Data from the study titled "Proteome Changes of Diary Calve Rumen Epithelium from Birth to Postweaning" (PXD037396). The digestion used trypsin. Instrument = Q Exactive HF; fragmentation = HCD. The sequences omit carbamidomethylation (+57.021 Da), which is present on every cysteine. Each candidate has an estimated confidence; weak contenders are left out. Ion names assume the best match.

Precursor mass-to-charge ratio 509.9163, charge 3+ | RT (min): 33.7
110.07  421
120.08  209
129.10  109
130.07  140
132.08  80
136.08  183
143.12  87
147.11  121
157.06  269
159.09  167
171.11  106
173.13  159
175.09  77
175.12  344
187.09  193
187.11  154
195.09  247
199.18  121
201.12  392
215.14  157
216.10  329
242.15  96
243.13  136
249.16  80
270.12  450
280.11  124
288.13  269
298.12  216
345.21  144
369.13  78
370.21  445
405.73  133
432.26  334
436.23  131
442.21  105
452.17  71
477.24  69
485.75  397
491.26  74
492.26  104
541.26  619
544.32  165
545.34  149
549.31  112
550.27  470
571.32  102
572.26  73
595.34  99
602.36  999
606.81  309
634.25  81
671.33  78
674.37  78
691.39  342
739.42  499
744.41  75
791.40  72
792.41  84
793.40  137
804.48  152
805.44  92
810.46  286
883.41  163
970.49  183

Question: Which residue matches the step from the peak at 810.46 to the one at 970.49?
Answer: Subtraction gives 160.03, which matches the residue mass of cysteine (C) with carbamidomethylation (160.03).

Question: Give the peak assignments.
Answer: 175.12 -> y1; 432.26 -> y4; 545.34 -> y5; 602.36 -> y6; 739.42 -> y7; 370.21 -> y7²⁺; 810.46 -> y8; 405.73 -> y8²⁺; 970.49 -> y9; 485.75 -> y9²⁺; 550.27 -> y10²⁺; 606.81 -> y11²⁺; 541.26 -> y10-H2O²⁺; 298.12 -> b2-H2O; 288.13 -> a2; 143.12 -> internal-GI-CO; 171.11 -> internal-GI; 173.13 -> internal-SI-CO; 195.09 -> internal-HG; 201.12 -> internal-SI; 215.14 -> internal-IE-CO; 243.13 -> internal-IE; 369.13 -> internal-CAH; 110.07 -> immonium H; 159.09 -> immonium W

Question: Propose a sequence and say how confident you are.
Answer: EWIECAHGIGSIR (0.99)

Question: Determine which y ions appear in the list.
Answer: y1, y4, y5, y6, y7, y8, y9, y10 and y11.

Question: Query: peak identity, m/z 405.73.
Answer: Peak at m/z 405.73, assigned y8²⁺: the last 8 residues (AHGIGSIR), charge 2+.